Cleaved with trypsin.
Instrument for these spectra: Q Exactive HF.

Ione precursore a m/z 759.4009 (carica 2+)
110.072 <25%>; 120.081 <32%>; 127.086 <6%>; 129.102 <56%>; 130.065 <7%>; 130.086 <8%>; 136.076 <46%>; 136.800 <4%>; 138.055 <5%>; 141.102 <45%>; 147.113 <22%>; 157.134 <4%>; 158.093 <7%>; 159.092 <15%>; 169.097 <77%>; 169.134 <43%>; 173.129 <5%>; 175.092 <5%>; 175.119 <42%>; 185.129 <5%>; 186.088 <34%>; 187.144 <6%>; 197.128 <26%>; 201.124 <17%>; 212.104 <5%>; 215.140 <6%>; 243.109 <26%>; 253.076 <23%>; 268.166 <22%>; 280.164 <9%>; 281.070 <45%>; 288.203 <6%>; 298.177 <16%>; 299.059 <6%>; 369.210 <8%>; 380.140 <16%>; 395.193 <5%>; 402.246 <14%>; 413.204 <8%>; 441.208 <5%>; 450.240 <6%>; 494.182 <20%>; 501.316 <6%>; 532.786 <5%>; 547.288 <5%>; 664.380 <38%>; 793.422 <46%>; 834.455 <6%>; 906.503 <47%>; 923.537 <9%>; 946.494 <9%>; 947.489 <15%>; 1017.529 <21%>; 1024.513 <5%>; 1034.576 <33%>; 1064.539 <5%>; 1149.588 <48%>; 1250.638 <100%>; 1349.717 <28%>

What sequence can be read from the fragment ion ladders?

The neutral mass calculated from the precursor m/z 759.4009 and charge 2+ is 1516.787 Da.

y ladder from the C-terminus, baseline water + proton = 19.018:
y1 175.119: +156.101 = R
y2 288.203: +113.084 = L/I
y3 402.246: +114.043 = N
y4 501.316: +99.070 = V
y5 664.380: +163.064 = Y
y6 793.422: +129.042 = E
y7 906.503: +113.081 = L/I
y9 1149.588: +243.085 = a gap that could be D + Q, or E + N, or G + W
y10 1250.638: +101.050 = T
y11 1349.717: +99.079 = V
Subtracting the last y ion from MH+: 168.08 = a gap that could be A + P

b series from the N-terminal end, starting value H+ (1.007):
b2 169.097: +168.090 = a gap that could be A + P
b3 268.166: +99.069 = V
b4 369.210: +101.044 = T

These steps get as far as [gap 168.090]VT[gap 243.085]LEYVNLR, leaving the gaps open. I and L are not distinguished.

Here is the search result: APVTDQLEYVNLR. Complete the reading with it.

AP weighs 168.090, for the gap of 168.090.
DQ weighs 243.086, for the gap of 243.085.
Peptide mass: 1516.789 Da (calculated).

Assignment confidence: near certain, 99%
Peak annotations: imm. Y = 136.076, a2 = 141.102, y1-17 = 158.093, b2 = 169.097, internal PV-28 = 169.134, internal VT-28 = 173.129, y1 = 175.119, internal PV = 197.128, internal VT = 201.124, b3 = 268.166, internal PVT-18 = 280.164, y2 = 288.203, internal PVT = 298.177, b4 = 369.210, y3 = 402.246, internal PVTD = 413.204, y4 = 501.316, y5 = 664.380, y6 = 793.422, y7 = 906.503, y8-17 = 1017.529, y9 = 1149.588, y10 = 1250.638, y11 = 1349.717